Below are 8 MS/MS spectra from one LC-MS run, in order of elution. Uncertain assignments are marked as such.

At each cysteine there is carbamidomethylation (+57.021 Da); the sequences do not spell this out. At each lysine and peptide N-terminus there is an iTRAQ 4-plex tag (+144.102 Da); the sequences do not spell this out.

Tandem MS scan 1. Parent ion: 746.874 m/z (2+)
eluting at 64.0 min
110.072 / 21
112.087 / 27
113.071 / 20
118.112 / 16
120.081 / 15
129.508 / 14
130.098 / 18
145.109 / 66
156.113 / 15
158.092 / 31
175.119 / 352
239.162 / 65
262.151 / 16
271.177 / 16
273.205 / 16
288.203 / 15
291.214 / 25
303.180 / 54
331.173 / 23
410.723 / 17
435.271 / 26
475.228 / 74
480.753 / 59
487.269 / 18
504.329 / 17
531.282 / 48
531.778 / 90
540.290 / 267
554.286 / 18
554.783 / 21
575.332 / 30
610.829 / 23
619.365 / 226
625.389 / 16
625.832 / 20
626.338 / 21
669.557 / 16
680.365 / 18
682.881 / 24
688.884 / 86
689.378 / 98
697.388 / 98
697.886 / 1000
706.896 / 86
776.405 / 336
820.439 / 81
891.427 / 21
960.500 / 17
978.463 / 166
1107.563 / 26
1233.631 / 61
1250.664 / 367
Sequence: KSDSNAS(ph)FLR (99%)
Cleavages seen: 5 of 9
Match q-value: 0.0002
Interpreted peaks: 175.119: y1, 288.203: y2, 435.271: y3, 619.365: b3, 820.439: b5, 410.723: b5^2+, 158.092: y1-17, 271.177: y2-17, 575.332: y5-98, 776.405: y7-98, 891.427: y8-98, 978.463: y9-98, 960.500: b7-98, 480.753: b7-98^2+, 1107.563: b8-98, 554.286: b8-98^2+, 610.829: b9-98^2+, 697.886: precursor-98^2+, 112.087: Imm-R-17, 120.081: Imm-F, 145.109: cleaved tag, 554.783: b8-98^2+ isotope

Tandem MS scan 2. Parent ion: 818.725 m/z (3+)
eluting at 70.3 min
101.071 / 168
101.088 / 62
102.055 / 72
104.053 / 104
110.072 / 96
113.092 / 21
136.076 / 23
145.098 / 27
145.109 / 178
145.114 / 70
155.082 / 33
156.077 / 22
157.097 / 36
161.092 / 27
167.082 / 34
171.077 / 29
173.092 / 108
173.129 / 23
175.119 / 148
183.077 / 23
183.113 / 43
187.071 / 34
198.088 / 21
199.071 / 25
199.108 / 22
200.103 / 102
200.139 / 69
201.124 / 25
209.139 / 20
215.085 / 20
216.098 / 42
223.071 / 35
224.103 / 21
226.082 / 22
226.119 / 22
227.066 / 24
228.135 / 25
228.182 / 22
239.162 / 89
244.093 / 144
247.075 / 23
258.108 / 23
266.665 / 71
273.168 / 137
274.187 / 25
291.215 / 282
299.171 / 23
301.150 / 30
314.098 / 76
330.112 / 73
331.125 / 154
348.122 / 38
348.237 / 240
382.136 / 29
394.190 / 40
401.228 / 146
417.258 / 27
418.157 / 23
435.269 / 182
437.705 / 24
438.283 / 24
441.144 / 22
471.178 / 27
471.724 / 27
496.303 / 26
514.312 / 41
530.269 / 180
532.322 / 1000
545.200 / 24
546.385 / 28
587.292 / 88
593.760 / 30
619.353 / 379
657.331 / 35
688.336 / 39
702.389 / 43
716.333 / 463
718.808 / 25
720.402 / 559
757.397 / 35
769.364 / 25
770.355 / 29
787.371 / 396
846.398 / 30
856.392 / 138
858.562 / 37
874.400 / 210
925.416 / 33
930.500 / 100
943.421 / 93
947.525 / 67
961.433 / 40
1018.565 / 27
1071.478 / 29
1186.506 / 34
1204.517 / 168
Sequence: QQEGEASSQDMTAQVTSPSGK (99%)
Cleavages seen: 17 of 20
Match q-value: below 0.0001
Interpreted peaks: 291.215: y1, 348.237: y2, 435.269: y3, 532.322: y4, 266.665: y4^2+, 619.353: y5, 720.402: y6, 947.525: y8, 1018.565: y9, 273.168: b1, 401.228: b2, 530.269: b3, 587.292: b4, 716.333: b5, 787.371: b6, 874.400: b7, 961.433: b8, 1204.517: b10, 274.187: y1-17, 417.258: y3-18, 514.312: y4-18, 702.389: y6-18, 930.500: y8-17, 769.364: b6-18, 856.392: b7-18, 943.421: b8-18, 1071.478: b9-18, 1186.506: b10-18, 688.336: a5, 145.098: int TA-28, 155.082: int TA-18, 173.092: int TA, 173.129: int VT-28, 183.113: int VT-18, 187.071: int EG, 198.088: int SQ-18, 200.103: int AQ, 200.139: int QV-28, 201.124: int VT, 216.098: int SQ, 228.135: int QV, 244.093: int QD, 247.075: int DM, 258.108: int QE, 299.171: int AQV, 301.150: int TAQ, 330.112: int DMT-18, 331.125: int SQD, 348.122: int DMT, 418.157: int SSQD, 101.071: Imm-Q, 102.055: Imm-E, 104.053: Imm-M, 145.109: cleaved tag

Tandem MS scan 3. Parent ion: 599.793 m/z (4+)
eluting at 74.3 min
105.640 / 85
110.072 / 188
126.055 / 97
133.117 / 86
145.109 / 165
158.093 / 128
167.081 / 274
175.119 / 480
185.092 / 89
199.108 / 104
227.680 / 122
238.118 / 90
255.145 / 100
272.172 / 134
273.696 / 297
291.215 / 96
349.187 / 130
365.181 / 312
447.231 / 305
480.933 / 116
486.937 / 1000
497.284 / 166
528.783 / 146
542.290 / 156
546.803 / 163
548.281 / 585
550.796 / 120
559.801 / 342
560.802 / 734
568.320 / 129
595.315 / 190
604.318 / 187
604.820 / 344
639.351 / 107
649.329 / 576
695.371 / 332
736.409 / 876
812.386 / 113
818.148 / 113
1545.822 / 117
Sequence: GHLSRPEAQSLS(ph)PYTTSANR (80%); GHLSRPEAQS(ph)LSPYTTSANR (10%)
Same sequence; the site is what is uncertain.
Interpreted peaks (best match): 175.119: y1, 447.231: y4, 548.281: y5, 649.329: y6, 812.386: y7, 560.802: b9^2+, 604.318: b10^2+, 158.093: y1-17, 595.315: b10-18^2+, 695.371: b12-98^2+, 110.072: Imm-H, 145.109: cleaved tag

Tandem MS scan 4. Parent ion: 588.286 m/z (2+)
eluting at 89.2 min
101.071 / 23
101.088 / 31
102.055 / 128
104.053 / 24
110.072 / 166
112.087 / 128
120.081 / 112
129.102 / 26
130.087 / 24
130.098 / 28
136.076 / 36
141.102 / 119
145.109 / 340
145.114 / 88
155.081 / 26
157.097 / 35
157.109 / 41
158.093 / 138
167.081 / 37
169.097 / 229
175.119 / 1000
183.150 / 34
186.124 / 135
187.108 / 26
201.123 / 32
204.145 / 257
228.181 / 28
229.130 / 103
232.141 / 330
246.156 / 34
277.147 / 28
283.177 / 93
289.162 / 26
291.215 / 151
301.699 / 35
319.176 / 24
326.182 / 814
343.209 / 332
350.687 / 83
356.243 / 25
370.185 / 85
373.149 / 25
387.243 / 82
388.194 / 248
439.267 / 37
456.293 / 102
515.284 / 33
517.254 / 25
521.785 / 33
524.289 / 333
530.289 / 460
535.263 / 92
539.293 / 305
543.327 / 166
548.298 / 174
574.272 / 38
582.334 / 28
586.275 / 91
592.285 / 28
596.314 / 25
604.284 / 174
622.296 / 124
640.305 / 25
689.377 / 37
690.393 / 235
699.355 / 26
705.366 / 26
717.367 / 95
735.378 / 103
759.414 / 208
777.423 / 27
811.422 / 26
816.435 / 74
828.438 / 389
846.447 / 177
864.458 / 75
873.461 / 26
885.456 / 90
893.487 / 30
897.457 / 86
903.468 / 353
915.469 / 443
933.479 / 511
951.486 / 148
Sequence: SSS(ph)FSLPAR (95%)
Cleavages seen: 8 of 8
Interpreted peaks: 175.119: y1, 246.156: y2, 343.209: y3, 456.293: y4, 543.327: y5, 690.393: y6, 232.141: b1, 319.176: b2, 157.109: y1-18, 158.093: y1-17, 229.130: y2-17, 326.182: y3-17, 439.267: y4-17, 759.414: y7-98, 846.447: y8-98, 388.194: b3-98, 535.263: b4-98, 622.296: b5-98, 735.378: b6-98, 903.468: b8-98, 204.145: a1, 539.293: precursor-98^2+, 141.102: int PA-28, 169.097: int PA, 201.123: int SL, 112.087: Imm-R-17, 120.081: Imm-F, 145.109: cleaved tag

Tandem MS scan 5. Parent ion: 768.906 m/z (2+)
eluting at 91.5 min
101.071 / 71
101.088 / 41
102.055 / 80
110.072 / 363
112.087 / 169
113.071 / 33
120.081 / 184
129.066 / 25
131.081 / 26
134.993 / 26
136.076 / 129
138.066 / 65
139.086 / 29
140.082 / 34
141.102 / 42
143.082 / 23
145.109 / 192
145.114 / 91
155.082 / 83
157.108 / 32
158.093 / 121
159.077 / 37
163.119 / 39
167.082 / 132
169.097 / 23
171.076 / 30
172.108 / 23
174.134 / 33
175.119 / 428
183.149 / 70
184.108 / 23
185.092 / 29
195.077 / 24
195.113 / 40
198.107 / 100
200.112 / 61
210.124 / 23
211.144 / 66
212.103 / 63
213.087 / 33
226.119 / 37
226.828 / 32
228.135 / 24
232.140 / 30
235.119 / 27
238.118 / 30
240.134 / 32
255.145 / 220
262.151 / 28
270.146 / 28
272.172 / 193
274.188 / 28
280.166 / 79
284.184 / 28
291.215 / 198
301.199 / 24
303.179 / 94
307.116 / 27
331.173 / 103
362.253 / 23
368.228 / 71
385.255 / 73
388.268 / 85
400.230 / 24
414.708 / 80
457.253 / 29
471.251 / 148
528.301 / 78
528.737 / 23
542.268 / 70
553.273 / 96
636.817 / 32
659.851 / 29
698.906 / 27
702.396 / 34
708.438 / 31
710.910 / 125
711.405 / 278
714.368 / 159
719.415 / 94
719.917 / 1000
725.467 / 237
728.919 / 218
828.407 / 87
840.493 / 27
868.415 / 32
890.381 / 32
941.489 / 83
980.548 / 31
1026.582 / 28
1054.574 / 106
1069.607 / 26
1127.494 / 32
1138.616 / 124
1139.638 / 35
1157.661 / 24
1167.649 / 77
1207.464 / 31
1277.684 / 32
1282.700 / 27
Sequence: RSAS(ph)ADNLILPR (65%); RS(ph)ASADNLILPR (35%)
Same sequence; the site is what is uncertain.
Interpreted peaks (best match): 175.119: y1, 272.172: y2, 385.255: y3, 725.467: y6, 840.493: y7, 157.108: y1-18, 158.093: y1-17, 255.145: y2-17, 368.228: y3-17, 708.438: y6-17, 980.548: y9-98, 1138.616: y11-98, 528.301: b4-98, 714.368: b6-98, 828.407: b7-98, 414.708: b7-98^2+, 941.489: b8-98, 471.251: b8-98^2+, 1054.574: b9-98, 719.917: precursor-98^2+, 131.081: int SA-28, 159.077: int SA, 183.149: int LP-28, 211.144: int LP, 228.135: int NL, 112.087: Imm-R-17, 145.109: cleaved tag

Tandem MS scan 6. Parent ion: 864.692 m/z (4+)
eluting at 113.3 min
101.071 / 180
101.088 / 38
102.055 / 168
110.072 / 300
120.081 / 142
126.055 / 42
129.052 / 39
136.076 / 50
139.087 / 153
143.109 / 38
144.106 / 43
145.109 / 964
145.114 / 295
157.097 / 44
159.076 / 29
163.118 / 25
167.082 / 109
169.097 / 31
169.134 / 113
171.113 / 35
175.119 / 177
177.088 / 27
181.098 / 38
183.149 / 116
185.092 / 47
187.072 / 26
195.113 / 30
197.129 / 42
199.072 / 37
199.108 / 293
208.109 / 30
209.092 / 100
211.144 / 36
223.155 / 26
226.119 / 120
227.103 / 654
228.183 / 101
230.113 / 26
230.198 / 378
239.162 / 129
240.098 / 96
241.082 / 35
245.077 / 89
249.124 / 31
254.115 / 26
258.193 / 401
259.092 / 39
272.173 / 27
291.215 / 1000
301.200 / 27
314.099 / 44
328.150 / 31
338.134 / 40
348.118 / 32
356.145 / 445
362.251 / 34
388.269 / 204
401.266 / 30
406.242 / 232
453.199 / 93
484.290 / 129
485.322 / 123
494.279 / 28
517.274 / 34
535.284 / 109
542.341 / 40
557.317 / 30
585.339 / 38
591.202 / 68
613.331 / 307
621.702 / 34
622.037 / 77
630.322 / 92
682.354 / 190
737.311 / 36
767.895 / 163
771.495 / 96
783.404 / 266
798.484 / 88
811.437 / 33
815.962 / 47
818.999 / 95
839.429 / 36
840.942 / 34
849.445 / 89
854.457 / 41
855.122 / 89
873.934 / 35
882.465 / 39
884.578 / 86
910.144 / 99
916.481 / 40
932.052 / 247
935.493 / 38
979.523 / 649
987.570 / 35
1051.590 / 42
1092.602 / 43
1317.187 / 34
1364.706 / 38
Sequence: LPEEPS(ph)SEDEQQPEKKLPVTFEDK (55%); LPEEPSS(ph)EDEQQPEKKLPVTFEDK (40%)
Same sequence; the site is what is uncertain.
Interpreted peaks (best match): 291.215: y1, 406.242: y2, 535.284: y3, 682.354: y4, 783.404: y5, 882.465: y6, 979.523: y7, 1092.602: y8, 818.999: y10^2+, 932.052: y12^2+, 621.702: y12^3+, 258.193: b1, 484.290: b3, 613.331: b4, 195.113: y2-17^2+, 517.274: y3-18, 987.570: y13-17^2+, 1051.590: y14-17^2+, 230.198: a1, 585.339: a4, 338.134: int PEE-18, 356.145: int PEE, 453.199: int PEEP, 771.495: int PEKK, 884.578: int PEKKL, 101.071: Imm-Q, 102.055: Imm-E, 120.081: Imm-F, 145.109: cleaved tag

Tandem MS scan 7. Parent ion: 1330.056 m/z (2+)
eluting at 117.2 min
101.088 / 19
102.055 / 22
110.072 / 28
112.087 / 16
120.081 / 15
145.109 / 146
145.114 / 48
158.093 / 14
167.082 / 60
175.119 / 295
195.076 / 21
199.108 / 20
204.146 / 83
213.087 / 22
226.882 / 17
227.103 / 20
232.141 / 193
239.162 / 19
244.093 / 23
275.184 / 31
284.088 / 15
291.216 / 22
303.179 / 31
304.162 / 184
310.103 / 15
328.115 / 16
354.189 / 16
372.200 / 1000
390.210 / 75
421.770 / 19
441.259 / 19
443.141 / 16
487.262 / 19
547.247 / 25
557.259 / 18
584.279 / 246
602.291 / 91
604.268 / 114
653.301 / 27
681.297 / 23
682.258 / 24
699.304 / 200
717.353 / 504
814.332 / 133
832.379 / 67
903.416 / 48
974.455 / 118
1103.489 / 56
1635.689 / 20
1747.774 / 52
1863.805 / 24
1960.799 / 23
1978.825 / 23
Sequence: SAS(ph)PDDDLGSSNWEAADLGNEER (99%)
Cleavages seen: 13 of 22
Interpreted peaks: 175.119: y1, 304.162: y2, 547.247: y4, 604.268: y5, 717.353: y6, 832.379: y7, 903.416: y8, 974.455: y9, 1103.489: y10, 1747.774: y16, 232.141: b1, 303.179: b2, 682.258: b5, 158.093: y1-17, 1960.799: y18-17, 372.200: b3-98, 584.279: b5-98, 699.304: b6-98, 814.332: b7-98, 204.146: a1, 275.184: a2, 213.087: int PD, 244.093: int NE, 328.115: int PDD, 443.141: int PDDD, 102.055: Imm-E, 112.087: Imm-R-17, 145.109: cleaved tag

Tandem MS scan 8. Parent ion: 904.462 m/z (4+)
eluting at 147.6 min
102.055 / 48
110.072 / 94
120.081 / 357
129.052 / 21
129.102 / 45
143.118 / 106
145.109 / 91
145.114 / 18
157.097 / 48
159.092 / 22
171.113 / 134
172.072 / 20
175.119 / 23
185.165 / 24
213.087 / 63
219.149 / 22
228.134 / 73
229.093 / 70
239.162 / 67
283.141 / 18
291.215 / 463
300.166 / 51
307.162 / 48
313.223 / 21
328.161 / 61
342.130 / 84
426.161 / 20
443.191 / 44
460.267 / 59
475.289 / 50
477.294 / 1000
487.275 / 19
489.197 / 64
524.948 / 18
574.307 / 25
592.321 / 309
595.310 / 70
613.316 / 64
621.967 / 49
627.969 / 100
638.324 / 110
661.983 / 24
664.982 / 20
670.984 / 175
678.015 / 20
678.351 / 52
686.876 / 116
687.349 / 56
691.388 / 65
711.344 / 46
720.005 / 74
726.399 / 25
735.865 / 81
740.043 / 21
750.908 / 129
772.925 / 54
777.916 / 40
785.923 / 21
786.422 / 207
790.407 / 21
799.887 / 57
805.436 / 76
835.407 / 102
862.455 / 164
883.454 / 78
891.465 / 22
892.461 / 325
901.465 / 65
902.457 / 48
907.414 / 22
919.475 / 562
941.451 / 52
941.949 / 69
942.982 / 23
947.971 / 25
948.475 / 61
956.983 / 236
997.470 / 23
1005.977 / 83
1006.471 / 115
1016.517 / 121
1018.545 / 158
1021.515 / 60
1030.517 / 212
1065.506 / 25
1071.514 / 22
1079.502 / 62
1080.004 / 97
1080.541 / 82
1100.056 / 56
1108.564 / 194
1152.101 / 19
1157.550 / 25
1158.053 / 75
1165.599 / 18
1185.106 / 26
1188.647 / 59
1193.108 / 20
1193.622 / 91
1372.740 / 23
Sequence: GREGS(ph)LTGTKDQAPDEFVGLGLVGGNVDWK (95%)
Cleavages seen: 18 of 29
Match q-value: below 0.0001
Interpreted peaks: 291.215: y1, 477.294: y2, 592.321: y3, 691.388: y4, 805.436: y5, 862.455: y6, 919.475: y7, 1018.545: y8, 1188.647: y10, 487.275: b3, 678.351: b10^2+, 735.865: b11^2+, 799.887: b12^2+, 835.407: b13^2+, 941.451: b15^2+, 627.969: b15^3+, 1005.977: b16^2+, 670.984: b16^3+, 1079.502: b17^2+, 720.005: b17^3+, 1157.550: b19^2+, 460.267: y2-17, 574.307: y3-18, 901.465: y7-18, 902.457: y7-17, 613.316: b5-98, 307.162: b5-98^2+, 726.399: b6-98, 907.414: b7-18, 1372.740: b11-98, 686.876: b11-98^2+, 750.908: b12-98^2+, 786.422: b13-98^2+, 892.461: b15-98^2+, 956.983: b16-98^2+, 1030.517: b17-98^2+, 1108.564: b19-98^2+, 1193.622: b21-98^2+, 129.102: int VG-28, 143.118: int GL-28, 157.097: int VG, 171.113: int GL, 172.072: int GN, 213.087: int PD, 228.134: int GLG, 229.093: int GGN, 328.161: int VGGN, 342.130: int PDE, 489.197: int PDEF, 102.055: Imm-E, 120.081: Imm-F, 159.092: Imm-W, 145.109: cleaved tag, 941.949: b15^2+ isotope, 1006.471: b16^2+ isotope, 1080.004: b17^2+ isotope

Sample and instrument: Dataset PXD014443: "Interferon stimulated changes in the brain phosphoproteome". Biological source: Mus musculus. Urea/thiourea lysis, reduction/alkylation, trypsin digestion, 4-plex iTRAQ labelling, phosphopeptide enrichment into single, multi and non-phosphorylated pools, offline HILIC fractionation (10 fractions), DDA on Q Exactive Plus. The sample: material: primary astrocytes; extract: singly phosphorylated peptides; fraction: 2. Protein digestion was performed with trypsin.